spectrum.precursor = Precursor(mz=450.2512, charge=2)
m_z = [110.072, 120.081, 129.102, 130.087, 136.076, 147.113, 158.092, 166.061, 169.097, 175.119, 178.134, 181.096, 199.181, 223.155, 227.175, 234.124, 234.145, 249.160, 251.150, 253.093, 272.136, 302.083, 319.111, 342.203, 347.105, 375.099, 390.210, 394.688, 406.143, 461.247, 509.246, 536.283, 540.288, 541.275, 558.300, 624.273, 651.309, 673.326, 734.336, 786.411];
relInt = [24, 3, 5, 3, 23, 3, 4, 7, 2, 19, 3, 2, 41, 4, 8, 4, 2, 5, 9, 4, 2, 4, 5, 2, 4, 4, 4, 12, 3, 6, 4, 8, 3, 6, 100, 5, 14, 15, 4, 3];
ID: IIDPATNR
ID confidence: 0.99
Error: +0.7 ppm | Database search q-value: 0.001 | Neutral mass: 898.488 Da
What each peak is: {"y(1)-NH3": 158.092, "internal PA": 169.097, "y(1)": 175.119, "a(2)": 199.181, "b(2)": 227.175, "y(2)-NH3": 272.136, "b(3)": 342.203, "y(3)": 390.210, "y(4)": 461.247, "y(5)-H2O": 540.288, "y(5)-NH3": 541.275, "y(5)": 558.300, "y(6)": 673.326, "y(7)": 786.411}

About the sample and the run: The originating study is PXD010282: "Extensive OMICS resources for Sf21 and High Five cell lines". The study's record names Spodoptera frugiperda and Trichoplusia ni. Experimental condition: strain: Sf21; material: cells; extract: tryptic peptides, high pH reversed-phase prefractionated; method: MaxQuant Andromeda peak list, HCD FTMS. Protease for the digest: trypsin. The peak lists were processed by MaxQuant, which moves fragments of known charge to their 1+ m/z.